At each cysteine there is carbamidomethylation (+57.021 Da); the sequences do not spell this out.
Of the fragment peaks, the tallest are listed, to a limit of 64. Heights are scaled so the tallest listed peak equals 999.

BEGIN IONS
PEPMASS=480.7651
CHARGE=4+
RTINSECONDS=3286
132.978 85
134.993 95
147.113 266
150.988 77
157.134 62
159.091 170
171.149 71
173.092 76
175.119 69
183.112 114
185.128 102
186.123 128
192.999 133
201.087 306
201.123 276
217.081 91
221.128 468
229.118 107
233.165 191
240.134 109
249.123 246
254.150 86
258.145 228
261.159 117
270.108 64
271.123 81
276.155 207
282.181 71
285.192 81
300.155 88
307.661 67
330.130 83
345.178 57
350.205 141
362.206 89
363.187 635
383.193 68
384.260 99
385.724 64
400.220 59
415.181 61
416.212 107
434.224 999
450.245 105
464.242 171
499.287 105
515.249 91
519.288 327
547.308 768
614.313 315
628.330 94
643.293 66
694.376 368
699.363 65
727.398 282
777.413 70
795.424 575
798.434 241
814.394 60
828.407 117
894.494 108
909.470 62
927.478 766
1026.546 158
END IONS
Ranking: {"VGKVDDIAEVVTFLASEK": 0.99}
Mods: none; Chemical formula: C86H142N20O29; Cleavages seen: 15 of 17; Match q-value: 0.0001; Protein: 3-oxoacyl-[acyl-carrier-protein] reductase (fabG, C7G5L0); Protein positions: 212-229; Organism: Roseburia intestinalis; Precursor neutral mass: 1919.031 Da; Order taken from the database: V1-K3
Labelled peaks: y4 (434.224), y5 (547.308), b9 (927.478), y3 (363.187), y7 (795.424), internal TF-CO (221.128), y6 (694.376), b6 (614.313), internal AE (201.087), b7 (727.398), internal VT (201.123), y1 (147.113), internal TF (249.123), b8 (798.434), y2-H2O (258.145), y2 (276.155), internal FL-CO (233.165), b9^2+ (464.242), b10 (1026.546), internal GK (186.123), internal FL (261.159), internal VT-H2O (183.112), y8 (894.494), internal DI (229.118), y4-H2O (416.212), b5 (499.287), internal IA (185.128), b4 (384.260), internal SE (217.081), internal TFL (362.206), internal DIA (300.155), internal VDD (330.130), b3 (285.192), y3-H2O^2+ (173.092), y7-H2O (777.413), b6^2+ (307.661), b9-H2O (909.470), internal IA-CO (157.134), internal DDIA (415.181), internal GKVD (400.220), y3-H2O (345.178)

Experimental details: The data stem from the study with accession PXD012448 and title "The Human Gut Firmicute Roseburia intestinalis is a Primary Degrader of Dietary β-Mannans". Species: Roseburia intestinalis L1-82. The study asks how the gut Firmicute Roseburia intestinalis degrades dietary β-mannans. Cultures grown on YCFA with glucose or acetylated galactoglucomannan (AcGGM) as sole carbon source were compared by label-free proteomics of gel-fractionated proteins. Mid-exponential cultures; bead-beating lysis, TCA precipitation, SDS-PAGE cut into five slices, in-gel tryptic digestion, C18 ZipTip desalting; nanoLC-MS/MS on Q Exactive; MaxQuant label-free quantification. Conditions of this sample: strain: L1-82; genome: PRJNA30005; medium: YCFA with 0.5% glucose; time: mid-exponential phase. Peptides were generated by digestion with trypsin. The instrument in this experiment was Q Exactive; ions were fragmented by HCD.